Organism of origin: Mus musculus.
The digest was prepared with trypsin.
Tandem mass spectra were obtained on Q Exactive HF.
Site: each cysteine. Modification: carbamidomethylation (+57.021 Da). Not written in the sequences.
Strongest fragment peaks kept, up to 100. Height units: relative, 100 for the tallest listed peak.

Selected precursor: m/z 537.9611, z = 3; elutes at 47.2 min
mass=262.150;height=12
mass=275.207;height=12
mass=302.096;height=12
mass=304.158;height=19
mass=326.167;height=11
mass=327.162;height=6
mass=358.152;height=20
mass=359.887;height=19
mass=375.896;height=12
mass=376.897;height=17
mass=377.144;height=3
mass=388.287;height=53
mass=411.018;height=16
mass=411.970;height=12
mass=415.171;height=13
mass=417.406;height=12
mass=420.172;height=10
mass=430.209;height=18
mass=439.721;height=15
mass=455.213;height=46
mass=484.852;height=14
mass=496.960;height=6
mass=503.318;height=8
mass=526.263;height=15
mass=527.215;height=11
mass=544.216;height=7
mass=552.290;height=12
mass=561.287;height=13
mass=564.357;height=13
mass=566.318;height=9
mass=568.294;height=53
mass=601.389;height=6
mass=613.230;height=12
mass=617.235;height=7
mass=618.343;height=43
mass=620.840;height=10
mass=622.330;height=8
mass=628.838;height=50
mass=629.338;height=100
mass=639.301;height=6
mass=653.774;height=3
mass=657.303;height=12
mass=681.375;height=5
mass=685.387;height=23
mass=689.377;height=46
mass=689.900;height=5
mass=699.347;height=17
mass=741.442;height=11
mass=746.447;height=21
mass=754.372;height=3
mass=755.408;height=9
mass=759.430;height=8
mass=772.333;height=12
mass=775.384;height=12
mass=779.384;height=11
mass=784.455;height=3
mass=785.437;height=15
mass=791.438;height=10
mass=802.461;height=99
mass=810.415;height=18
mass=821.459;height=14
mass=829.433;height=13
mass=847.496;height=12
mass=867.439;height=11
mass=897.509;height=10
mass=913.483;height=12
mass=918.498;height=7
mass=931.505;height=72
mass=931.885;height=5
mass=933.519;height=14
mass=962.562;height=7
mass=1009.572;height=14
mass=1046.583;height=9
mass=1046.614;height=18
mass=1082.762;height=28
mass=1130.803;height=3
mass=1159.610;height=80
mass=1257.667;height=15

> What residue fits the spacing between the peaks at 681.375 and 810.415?
Taking the difference yields 129.040, in agreement with glutamate (E), residue mass 129.043.

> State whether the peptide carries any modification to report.
No modifications to list.

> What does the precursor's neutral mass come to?
Multiplying (m/z − 1.00728) by 3 gives a neutral mass of 1610.861 Da.

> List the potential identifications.
LEIPDLELADDLKK, probability 0.99

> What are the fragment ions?
275.207 -> y2; 302.096 -> internal ADD; 326.167 -> internal IPD; 388.287 -> y3; 455.213 -> internal EIPD; 503.318 -> y4; 568.294 -> b5; 618.343 -> y5; 628.838 -> y11²⁺; 681.375 -> b6; 685.387 -> y12²⁺; 689.377 -> y6; 784.455 -> y7-H2O; 785.437 -> y7-NH3; 802.461 -> y7; 810.415 -> b7; 913.483 -> y8-H2O; 931.505 -> y8; 1159.610 -> y10

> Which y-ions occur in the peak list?
y2, y3, y4, y5, y6, y7, y8, y10, y11 and y12.

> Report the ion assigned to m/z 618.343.
The peak at m/z 618.343 is the ion y5, which here means the last 5 residues (DDLKK), charge 1+.

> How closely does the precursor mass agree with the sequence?
Computed m/z 537.9662, giving -9.4 ppm error.